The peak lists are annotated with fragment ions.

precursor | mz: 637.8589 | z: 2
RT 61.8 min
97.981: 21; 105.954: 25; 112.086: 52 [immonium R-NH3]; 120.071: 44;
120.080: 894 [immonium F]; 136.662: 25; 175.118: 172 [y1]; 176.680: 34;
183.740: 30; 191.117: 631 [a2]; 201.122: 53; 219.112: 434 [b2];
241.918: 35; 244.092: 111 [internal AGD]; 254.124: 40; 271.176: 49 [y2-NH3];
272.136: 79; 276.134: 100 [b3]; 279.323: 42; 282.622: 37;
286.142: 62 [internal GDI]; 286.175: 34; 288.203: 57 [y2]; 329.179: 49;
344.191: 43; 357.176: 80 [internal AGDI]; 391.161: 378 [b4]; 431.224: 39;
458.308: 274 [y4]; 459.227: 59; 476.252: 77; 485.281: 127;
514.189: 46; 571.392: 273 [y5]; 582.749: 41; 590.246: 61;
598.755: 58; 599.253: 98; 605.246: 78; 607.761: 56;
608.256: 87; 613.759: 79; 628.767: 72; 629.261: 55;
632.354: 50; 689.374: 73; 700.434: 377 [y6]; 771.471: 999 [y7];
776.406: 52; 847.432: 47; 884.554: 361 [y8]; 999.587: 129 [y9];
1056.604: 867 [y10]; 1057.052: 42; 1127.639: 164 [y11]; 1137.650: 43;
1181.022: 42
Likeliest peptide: FAGDIAEIGIIR, 99%
Modified residues: none
Chemical formula: C58H95N15O17
Share of listed intensity explained: 77%
Cleavages seen: 10 of 11
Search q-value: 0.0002
Order taken from the database: G9-I10

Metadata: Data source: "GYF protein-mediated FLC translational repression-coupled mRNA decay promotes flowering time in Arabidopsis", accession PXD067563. Derived from Arabidopsis thaliana. Conditions of this sample: material: seedlings; time: 1 week old; genotype: gyf-1 complemented with pGYF1-GYF1-GFP; treatment: GFP-Trap pull-down; extract: GFP-Trap immunoprecipitate, on-bead digest. The peptides come from proteins digested with trypsin. The peptide ions were fragmented by HCD; the mass spectrometer was Orbitrap Eclipse.